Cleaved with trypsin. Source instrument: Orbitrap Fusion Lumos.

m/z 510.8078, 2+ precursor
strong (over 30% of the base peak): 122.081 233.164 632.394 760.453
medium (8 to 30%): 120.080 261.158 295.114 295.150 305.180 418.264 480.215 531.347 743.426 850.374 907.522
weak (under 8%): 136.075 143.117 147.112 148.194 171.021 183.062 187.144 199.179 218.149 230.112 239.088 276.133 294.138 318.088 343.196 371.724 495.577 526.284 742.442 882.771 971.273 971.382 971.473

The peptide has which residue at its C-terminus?
Lysine, i.e. K.

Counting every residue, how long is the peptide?
Number of residues: 9.

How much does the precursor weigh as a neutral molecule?
Using (m/z − 1.00728) × 2, the mass is 1019.601 Da.

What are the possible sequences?
IFQTLISAK
Estimated probability: 99%

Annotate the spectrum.
120.08 immonium F, 147.11 y1, 218.15 y2, 230.11 internal-QT, 233.16 a2, 261.16 b2, 276.13 internal-FQ, 305.18 y3, 343.20 internal-QTL, 371.72 y7-H2O++, 418.26 y4, 531.35 y5, 632.39 y6, 742.44 y7-H2O, 743.43 y7-NH3, 760.45 y7, 907.52 y8

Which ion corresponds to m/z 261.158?
The identity of the m/z 261.158 peak is b2: the first 2 residues (IF), charge 1+.